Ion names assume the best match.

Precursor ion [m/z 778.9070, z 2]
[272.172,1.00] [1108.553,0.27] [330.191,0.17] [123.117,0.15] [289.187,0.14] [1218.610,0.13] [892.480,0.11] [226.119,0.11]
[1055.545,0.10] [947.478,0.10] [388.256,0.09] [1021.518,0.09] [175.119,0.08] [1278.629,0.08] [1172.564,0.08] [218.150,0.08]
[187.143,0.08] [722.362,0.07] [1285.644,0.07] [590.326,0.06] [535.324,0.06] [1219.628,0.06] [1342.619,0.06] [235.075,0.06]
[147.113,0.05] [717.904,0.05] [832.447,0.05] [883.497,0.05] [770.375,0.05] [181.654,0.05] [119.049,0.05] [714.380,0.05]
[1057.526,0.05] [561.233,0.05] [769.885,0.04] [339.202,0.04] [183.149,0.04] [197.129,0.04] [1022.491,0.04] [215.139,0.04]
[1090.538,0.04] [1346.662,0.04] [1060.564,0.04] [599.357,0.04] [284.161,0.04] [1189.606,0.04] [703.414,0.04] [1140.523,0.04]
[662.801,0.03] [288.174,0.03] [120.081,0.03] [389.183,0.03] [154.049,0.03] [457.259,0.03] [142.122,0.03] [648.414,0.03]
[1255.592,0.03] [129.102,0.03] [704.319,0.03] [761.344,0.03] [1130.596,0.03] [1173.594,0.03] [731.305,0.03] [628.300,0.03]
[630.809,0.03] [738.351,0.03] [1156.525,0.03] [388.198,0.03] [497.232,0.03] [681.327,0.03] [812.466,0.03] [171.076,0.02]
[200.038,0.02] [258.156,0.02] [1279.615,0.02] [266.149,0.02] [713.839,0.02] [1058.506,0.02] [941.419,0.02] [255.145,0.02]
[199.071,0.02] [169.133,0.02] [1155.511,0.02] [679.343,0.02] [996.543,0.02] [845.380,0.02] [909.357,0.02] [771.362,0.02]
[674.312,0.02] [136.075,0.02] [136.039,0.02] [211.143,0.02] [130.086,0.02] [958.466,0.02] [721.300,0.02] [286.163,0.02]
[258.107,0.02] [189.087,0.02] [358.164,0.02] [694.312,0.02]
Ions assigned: {"y1+": 175.119, "y2+": 272.172, "y5+": 599.357, "y7+": 812.466, "y8+": 883.497, "y10+": 1055.545, "y11+": 1218.610, "y12+": 1346.662, "y13++": 722.362, "b2+": 211.143, "b3+": 339.202, "b6+": 674.312, "b9+": 958.466, "b10+": 1057.526, "b12+": 1285.644, "y2-NH3+": 255.145, "a2+": 183.149, "PQY internal": 389.183, "PQYGD internal": 561.233, "imm(Y)": 136.075}
Top candidate: LPQYGDANVVLDPR
Confidence in the match: 99%
Formula: C69H109N19O22
Calculated monoisotopic mass: 1555.7995 Da
Mass error: -0.0 ppm
Explained intensity: 34%
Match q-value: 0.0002
Protein: Putative antitoxin VapB45 (vapB45, O53464)
Residues: 175-188
Precursor neutral mass: 1555.799 Da
Looks chimeric with: LTSM[Oxidation]SEDELFVAAK, charge 2, m/z 778.88; its peaks: y1+ 147.113, b2+ 215.139, y2+ 218.150, y3+ 289.187, y4+ 388.256, y5+ 535.324, y8+ 892.480, y9+ 1021.518, y10+ 1108.553, y11+ 1255.592, y12+ 1342.619

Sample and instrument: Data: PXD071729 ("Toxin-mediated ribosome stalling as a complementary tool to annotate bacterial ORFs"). The analysed material came from Mycobacterium tuberculosis H37Rv. Protein cleavage by trypsin. Measured on Orbitrap Eclipse.